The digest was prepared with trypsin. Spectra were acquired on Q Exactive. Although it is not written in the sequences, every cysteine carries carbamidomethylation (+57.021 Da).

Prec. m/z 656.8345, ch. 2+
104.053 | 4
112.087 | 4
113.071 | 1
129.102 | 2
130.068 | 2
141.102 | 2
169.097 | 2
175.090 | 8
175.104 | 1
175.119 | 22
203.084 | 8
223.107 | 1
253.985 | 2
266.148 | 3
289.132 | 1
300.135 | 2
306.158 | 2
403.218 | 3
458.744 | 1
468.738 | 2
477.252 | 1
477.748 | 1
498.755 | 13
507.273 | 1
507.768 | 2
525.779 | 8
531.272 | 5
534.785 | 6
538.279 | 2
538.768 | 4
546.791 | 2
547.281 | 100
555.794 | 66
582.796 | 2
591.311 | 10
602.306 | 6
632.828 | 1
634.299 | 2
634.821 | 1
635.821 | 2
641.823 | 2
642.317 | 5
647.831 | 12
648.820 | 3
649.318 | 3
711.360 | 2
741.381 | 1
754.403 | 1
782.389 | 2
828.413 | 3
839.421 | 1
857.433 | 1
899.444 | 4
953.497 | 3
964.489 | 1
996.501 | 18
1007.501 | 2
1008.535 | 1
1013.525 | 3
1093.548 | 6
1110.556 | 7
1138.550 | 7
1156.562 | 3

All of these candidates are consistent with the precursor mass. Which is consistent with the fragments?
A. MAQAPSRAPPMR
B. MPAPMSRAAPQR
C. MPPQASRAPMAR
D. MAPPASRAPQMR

MAPPASRAPQMR, labeled D. For the b and y ions, the match counts are 8 for A, 7 for B, 5 for C and 15 for D.

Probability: 0.99
Annotation: y10-NH3^2 547.281, y10^2 555.794, y1 175.119, y9-NH3 996.501, y9-NH3^2 498.755, p-H2O^2 647.831, y11^2 591.311, a2 175.090, b2 203.084, a11 1110.556, b11 1138.550, y5 602.306, y10-NH3 1093.548, y4 531.272, imm. M 104.053, imm. R-NH3 112.087, y8-NH3 899.444, APP internal 266.148, y7-NH3 828.413, y9 1013.525, b7 711.360, AP internal 169.097, AP-CO internal 141.102, y10-H2O^2 546.791, y11-NH3^2 582.796, b8 782.389, b3 300.135, b10 1007.501, y2 306.158, y6-NH3 741.381, y2-NH3 289.132, a8 754.403, y9^2 507.273, y8^2 458.744